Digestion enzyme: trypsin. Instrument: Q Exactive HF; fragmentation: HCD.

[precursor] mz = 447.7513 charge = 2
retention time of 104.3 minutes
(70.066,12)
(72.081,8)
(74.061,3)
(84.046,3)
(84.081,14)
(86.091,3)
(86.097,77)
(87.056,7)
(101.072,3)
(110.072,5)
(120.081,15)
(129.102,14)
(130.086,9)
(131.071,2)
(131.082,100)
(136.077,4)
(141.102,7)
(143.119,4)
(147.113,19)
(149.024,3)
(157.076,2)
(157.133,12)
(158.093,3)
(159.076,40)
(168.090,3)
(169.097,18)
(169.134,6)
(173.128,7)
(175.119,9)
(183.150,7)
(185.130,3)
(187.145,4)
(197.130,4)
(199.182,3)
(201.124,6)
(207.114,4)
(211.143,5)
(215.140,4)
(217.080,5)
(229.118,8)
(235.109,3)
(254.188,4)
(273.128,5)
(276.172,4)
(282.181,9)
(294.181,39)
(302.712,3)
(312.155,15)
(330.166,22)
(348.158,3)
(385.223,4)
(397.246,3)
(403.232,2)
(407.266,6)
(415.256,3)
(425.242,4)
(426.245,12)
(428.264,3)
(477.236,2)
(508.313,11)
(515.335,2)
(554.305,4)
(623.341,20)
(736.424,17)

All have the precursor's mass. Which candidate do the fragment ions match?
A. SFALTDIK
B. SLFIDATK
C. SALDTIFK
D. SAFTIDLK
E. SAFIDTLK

Answer: C

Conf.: very strong, 99%
Peak annotations: immonium T (74.061); immonium K-17 (84.081); immonium L/I (86.097); immonium F (120.081); y1-18 (129.102); y1-17 (130.086); a2 (131.082); y1 (147.113); int. AL-28 (157.133); b2 (159.076); int. AL (185.130); int. TI-28 (187.145); int. TI-18 (197.130); int. LD-28 (201.124); int. TI (215.140); int. DT (217.080); int. LD (229.118); y2-18 (276.172); y2 (294.181); int. LDT-18 (312.155); int. LDT (330.166); y3 (407.266); int. DTIF (477.236); y4 (508.313); y5 (623.341); y6 (736.424)